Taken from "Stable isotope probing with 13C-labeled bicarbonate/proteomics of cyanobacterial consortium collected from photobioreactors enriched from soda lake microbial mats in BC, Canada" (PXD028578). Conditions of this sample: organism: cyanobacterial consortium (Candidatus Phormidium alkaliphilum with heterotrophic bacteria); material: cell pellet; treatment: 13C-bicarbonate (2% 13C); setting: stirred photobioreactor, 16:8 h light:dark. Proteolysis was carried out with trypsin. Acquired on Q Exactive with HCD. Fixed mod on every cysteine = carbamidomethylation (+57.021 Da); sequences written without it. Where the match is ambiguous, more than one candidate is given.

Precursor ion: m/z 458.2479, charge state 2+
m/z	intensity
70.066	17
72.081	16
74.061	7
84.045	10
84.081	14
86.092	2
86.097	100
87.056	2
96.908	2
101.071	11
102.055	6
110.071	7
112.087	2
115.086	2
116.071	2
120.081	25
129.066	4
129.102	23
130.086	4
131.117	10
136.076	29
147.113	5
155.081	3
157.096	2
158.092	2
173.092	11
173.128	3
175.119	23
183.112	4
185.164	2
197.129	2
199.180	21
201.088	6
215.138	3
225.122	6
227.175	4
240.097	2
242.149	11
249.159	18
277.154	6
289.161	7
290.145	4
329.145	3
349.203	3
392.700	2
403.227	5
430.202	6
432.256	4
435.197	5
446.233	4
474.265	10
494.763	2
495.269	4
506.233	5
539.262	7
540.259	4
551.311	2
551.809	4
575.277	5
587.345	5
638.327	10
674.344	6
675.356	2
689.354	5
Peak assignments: 84.045 = E-H2O immonium; 86.097 = L/I immonium; 101.071 = Q immonium; 102.055 = E immonium; 112.087 = R-NH3 immonium; 158.092 = y1-NH3; 173.092 = a2; 175.119 = y1; 201.088 = b2; 290.145 = y2; 329.145 = b3; 349.203 = y6-H2O++; 403.227 = y3; 474.265 = y4; 587.345 = y5
Interpretation: AEQLAIDR [near certain, 99%]
Mods: none
Chemical formula: C38H66N12O14
Calculated monoisotopic mass: 914.4821 Da
Backbone bonds with an ion: 6 of 7
Order taken from the database: A1-E2